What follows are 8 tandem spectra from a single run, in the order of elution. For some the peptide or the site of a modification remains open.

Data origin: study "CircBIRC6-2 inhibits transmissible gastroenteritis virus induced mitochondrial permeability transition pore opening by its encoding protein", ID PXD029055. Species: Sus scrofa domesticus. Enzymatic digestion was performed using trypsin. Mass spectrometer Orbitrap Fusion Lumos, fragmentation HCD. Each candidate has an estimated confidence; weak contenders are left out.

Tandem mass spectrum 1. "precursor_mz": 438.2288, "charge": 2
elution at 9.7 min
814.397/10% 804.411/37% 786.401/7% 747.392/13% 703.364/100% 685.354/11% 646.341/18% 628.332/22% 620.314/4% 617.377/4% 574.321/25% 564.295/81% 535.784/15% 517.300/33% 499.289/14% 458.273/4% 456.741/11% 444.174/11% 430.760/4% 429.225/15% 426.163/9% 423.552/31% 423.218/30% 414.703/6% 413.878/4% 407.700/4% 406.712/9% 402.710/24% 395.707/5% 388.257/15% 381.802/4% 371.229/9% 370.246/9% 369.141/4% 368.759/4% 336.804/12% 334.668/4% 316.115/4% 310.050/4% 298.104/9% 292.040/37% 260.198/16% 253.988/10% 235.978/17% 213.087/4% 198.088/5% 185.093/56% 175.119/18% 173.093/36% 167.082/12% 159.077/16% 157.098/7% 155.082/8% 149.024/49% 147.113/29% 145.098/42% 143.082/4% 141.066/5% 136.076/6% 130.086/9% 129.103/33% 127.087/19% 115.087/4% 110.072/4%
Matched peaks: y1 +K = 147.11 | y2 +L = 260.20 | y3 +Q = 388.26 | y4 +E = 517.30 | y5 +E(+57.02) = 703.36 | y6 +T = 804.41 | y6^2 = 402.71 | b2 +AT = 173.09 | y1-H2O = 129.10 | y1-NH3 = 130.09 | y3-H2O = 370.25 | y3-NH3 = 371.23 | y4-H2O = 499.29 | y5-H2O = 685.35 | y6-H2O = 786.40 | b2-H2O = 155.08 | a2 = 145.10 | precursor-H2O^2 = 429.23 | internal-E(+57.02)EQ-H2O = 426.16 | internal-E(+57.02)EQ = 444.17
Best hit: ATE(+57.02)EQLK
Certainty: 70%
Other possibilities: ATEE(+57.02)QLK (5%)
Positional isomers that this scan does not fully resolve.

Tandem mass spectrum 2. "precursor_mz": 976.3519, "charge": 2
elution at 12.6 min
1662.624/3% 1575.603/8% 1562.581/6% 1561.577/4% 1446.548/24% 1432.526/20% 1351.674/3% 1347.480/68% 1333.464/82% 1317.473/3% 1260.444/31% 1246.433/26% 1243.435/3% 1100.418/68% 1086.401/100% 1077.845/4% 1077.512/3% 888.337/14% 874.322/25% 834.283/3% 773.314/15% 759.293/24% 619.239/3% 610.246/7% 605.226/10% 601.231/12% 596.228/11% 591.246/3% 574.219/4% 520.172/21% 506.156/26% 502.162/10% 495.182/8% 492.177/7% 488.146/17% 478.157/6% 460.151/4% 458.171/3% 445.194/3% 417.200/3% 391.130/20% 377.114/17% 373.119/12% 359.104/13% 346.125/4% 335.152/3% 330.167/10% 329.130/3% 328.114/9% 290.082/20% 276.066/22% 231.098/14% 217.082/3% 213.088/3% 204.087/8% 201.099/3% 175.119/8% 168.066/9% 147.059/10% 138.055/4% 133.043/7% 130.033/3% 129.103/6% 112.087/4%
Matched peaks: -
Best hit: unassigned

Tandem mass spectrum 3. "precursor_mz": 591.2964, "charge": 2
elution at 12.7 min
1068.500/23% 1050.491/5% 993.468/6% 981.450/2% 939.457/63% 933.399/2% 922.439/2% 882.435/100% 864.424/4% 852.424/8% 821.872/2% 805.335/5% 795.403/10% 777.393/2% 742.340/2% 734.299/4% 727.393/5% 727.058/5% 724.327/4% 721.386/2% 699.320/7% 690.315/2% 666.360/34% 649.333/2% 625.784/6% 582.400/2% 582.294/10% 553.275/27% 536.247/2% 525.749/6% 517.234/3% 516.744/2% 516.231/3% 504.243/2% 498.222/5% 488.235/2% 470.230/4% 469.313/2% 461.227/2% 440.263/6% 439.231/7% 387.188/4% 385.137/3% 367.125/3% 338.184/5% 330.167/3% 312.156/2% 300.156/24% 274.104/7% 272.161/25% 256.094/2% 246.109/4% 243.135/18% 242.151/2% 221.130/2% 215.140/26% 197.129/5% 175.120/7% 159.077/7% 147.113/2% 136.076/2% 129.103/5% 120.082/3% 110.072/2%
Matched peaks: -
Best hit: not identified

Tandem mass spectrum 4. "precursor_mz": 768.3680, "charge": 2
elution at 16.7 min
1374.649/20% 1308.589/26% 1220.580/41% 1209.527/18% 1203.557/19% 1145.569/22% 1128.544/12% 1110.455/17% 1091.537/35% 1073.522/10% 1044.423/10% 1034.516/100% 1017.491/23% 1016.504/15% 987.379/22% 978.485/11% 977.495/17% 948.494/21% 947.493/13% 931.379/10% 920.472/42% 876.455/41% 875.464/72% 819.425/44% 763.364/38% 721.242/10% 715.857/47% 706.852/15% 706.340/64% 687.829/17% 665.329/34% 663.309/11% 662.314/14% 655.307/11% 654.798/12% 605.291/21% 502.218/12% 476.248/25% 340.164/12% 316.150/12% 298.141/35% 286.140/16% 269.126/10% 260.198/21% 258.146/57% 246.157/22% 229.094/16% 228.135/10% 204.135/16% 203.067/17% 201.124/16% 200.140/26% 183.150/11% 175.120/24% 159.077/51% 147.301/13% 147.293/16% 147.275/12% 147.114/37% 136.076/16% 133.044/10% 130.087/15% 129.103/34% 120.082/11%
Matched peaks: y1 +R = 175.12 | y2 +A = 246.16 | y4 +TE = 476.25 | y5 +E = 605.29 | y6 +T = 706.34 | y7 +L = 819.43 | y8 +T = 920.47 | y9 +N = 1034.52 | y10 +E(+57.02) = 1220.58 | b2 +DS = 203.07 | b3 +L = 316.15 | b4 +E(+57.02) = 502.22 | y9-H2O = 1016.50 | y9-NH3 = 1017.49 | y10-NH3 = 1203.56 | b3-H2O = 298.14
Best hit: DSLE(+57.02)NTLTETEAR
Certainty: 75%
Other possibilities: none

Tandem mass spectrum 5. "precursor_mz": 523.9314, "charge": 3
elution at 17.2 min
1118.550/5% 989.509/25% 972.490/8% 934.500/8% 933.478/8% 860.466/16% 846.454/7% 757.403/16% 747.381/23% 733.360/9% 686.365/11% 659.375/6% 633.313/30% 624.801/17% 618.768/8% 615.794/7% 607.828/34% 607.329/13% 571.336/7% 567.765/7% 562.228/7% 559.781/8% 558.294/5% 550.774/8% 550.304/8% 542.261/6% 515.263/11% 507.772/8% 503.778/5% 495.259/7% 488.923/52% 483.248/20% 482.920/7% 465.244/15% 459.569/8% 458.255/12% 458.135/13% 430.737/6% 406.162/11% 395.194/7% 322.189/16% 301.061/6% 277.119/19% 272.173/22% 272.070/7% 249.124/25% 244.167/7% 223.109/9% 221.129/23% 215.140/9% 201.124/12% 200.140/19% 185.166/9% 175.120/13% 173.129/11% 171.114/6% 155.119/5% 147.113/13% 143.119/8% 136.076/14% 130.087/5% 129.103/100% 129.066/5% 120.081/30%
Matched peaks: y1 +R = 175.12 | y2 +F = 322.19 | y4 +DL = 550.30 | y7^2 +LNM(+57.02) = 483.25 | b2 +AK = 200.14 | b10^2 = 624.80 | b10-H2O^2 = 615.79 | F immonium = 120.08
Best hit: AKFEELNM(+57.02)DLFR
Certainty: 15%
Other possibilities: AKFE(+57.02)ELNMDLFR (10%); AKFEELNMD(+57.02)LFR (5%)
Positional isomers that this scan does not fully resolve.

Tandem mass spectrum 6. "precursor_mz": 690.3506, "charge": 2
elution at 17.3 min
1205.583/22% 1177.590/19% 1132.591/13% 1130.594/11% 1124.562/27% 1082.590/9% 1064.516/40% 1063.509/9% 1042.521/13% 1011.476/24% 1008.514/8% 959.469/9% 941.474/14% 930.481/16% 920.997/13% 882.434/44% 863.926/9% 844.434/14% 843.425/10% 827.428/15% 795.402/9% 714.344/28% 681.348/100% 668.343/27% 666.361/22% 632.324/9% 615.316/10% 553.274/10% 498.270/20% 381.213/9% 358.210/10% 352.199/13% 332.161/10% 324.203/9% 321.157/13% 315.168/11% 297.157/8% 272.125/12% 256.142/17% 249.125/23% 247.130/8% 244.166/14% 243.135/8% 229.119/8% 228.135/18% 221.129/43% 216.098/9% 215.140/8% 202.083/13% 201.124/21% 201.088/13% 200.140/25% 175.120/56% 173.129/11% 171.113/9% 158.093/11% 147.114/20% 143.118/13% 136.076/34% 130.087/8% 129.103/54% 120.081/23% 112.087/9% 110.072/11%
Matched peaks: y1 +R = 175.12 | y4 +NTY = 553.27 | y5 +I = 666.36 | y6 +E = 795.40 | y7 +S = 882.43 | y8 +E = 1011.48 | y9 +L = 1124.56 | b2 +(+27.99)-AR = 256.14 | b4 +LE = 498.27 | b6 +SE = 714.34 | b7 +I = 827.43 | b8 +N = 941.47 | b9 +T = 1042.52 | b10 +Y = 1205.58 | y1-NH3 = 158.09 | y2-NH3 = 321.16 | y10-NH3^2 = 632.32 | b3-NH3 = 352.20 | a10 = 1177.59 | precursor-H2O^2 = 681.35 | internal-IN-CO = 200.14 | internal-LE-CO = 215.14 | internal-NT = 216.10 | internal-IN = 228.14 | internal-LE = 243.14 | R-NH3 immonium = 112.09 | Y immonium = 136.08
Best hit: (+27.99)-ARLESEINTYR
Certainty: 75%
Other possibilities: none

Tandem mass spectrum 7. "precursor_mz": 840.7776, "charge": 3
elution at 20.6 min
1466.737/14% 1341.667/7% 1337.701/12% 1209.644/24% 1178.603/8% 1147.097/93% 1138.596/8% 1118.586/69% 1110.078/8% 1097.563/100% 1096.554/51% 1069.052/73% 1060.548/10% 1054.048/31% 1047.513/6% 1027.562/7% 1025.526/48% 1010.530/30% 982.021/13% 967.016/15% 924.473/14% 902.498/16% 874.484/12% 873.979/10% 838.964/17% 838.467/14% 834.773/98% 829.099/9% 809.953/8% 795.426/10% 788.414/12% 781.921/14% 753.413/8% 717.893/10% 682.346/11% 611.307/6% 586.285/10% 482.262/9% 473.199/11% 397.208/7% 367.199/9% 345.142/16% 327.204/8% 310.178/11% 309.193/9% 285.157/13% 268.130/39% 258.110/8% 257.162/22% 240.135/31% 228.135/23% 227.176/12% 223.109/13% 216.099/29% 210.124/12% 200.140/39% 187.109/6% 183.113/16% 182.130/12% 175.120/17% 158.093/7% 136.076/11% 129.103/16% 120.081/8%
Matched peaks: y1 +R = 175.12 | y11^2 = 717.89 | y12^2 +Q = 781.92 | y13^2 +L = 838.47 | y14^2 +Q = 902.50 | y15^2 +E = 967.02 | y16^2 +S = 1010.53 | y17^2 +S = 1054.05 | y18^2 +S = 1097.56 | y19^2 +V = 1147.10 | b2 +QV = 228.14 | b3 +V = 327.20 | y1-NH3 = 158.09 | b2-H2O = 210.12 | b3-H2O = 309.19 | b3-NH3 = 310.18 | b4-NH3 = 397.21 | a2 = 200.14 | precursor-H2O^3 = 834.77 | internal-VS = 187.11 | internal-QS = 216.10 | internal-II = 227.18 | internal-EQ = 258.11 | internal-SEQ = 345.14 | Y immonium = 136.08 | y13^2 iso1 = 838.96
Best hit: QVVSSSEQLQSYQAEIIE(+57.02)LRR
Certainty: 35%
Other possibilities: QVVSSSEQLQSYQAE(+57.02)IIELRR (35%)
Positional isomers that this scan does not fully resolve.

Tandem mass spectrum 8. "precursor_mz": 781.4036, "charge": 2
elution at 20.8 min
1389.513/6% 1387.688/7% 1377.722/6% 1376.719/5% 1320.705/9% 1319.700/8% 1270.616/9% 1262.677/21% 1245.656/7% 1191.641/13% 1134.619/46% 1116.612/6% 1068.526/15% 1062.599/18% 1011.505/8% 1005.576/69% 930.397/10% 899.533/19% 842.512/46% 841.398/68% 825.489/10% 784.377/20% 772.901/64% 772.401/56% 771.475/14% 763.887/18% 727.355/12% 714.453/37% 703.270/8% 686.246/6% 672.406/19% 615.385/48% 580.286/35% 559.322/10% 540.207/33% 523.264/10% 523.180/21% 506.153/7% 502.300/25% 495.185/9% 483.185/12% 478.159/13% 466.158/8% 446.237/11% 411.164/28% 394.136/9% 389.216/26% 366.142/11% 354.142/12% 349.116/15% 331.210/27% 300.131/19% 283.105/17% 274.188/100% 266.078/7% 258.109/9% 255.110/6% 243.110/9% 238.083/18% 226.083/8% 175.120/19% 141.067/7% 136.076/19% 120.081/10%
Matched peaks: y1 +R = 175.12 | y2 +V = 274.19 | y3 +D = 389.22 | y4 +L = 502.30 | y5 +L = 615.39 | y6 +V = 714.45 | y7 +Q = 842.51 | y8 +Y = 1005.58 | y9 +E = 1134.62 | y10 +Q = 1262.68 | y11 +N = 1376.72 | b2 +(+57.02)-QN = 300.13 | b11 = 1387.69 | y7-NH3 = 825.49 | y9-H2O = 1116.61 | y10-NH3 = 1245.66 | b2-NH3 = 283.11 | b3-NH3 = 411.16 | b4-NH3 = 540.21 | b5-NH3 = 703.27 | b7-NH3 = 930.40 | b10-H2O = 1270.62 | precursor-H2O^2 = 772.40 | internal-NQ = 243.11 | internal-QE = 258.11 | Y immonium = 136.08 | precursor-H2O^2 iso1 = 772.90 | y11 iso1 = 1377.72
Best hit: (+57.02)-QNQEYQVLLDVR
Certainty: 65%
Other possibilities: none